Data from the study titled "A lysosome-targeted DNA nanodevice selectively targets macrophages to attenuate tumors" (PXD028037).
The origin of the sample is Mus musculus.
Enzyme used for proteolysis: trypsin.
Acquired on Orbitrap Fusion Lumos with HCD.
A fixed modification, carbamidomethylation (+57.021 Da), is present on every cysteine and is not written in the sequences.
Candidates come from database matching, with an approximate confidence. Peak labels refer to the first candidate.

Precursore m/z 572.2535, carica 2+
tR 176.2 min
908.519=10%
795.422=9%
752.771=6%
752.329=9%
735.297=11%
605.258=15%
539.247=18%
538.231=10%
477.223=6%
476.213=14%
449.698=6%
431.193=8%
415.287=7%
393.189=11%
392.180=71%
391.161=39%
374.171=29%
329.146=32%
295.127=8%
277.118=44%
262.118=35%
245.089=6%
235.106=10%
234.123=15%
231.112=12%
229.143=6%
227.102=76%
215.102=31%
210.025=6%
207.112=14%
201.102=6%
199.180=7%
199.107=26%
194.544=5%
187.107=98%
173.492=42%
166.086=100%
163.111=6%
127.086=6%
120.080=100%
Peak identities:
166.09,y1+
295.13,y2+
392.18,y3+
539.25,y4+
215.10,b2+
329.15,b3+
476.21,b4+
605.26,b5+
752.33,b6+
277.12,y2-H2O+
374.17,y3-H2O+
735.30,b6-NH3+
187.11,a2+
199.11,int. PE-CO
227.10,int. PE
234.12,int. NF-CO
262.12,int. NF
391.16,int. NFE
538.23,int. NFEF
120.08,immonium F
Call: DVNFEFPEF [firm, 99%]
Mods: none; Error: +0.4 ppm; Bond coverage: 7 of 8; Protein: Small ribosomal subunit protein eS7 (Rps7, P62082); Residues: 184-192; Order not fixed by the main ion series: D1-V2